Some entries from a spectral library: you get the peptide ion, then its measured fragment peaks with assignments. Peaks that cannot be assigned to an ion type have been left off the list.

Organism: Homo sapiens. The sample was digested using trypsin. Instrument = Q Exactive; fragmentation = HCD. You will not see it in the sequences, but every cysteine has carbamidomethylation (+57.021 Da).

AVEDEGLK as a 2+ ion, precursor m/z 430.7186
129.102 / 444 "y1-H2O"
130.086 / 141 "y1-NH3"
143.117 / 999 "a2"
147.112 / 210 "y1"
171.112 / 331 "b2"
187.070 / 75 "EG internal"
217.081 / 31 "ED-CO internal"
227.065 / 59 "ED-H2O internal"
242.186 / 17 "y2-H2O"
245.075 / 59 "ED internal"
260.195 / 34 "y2"
302.097 / 50 "DEG internal"
317.218 / 80 "y3"
395.200 / 43 "y7^2"
428.248 / 28 "y4-H2O"
446.259 / 83 "y4"
561.285 / 101 "y5"
672.317 / 79 "y6-H2O"
690.327 / 710 "y6"
789.401 / 42 "y7"
P(correct): 0.99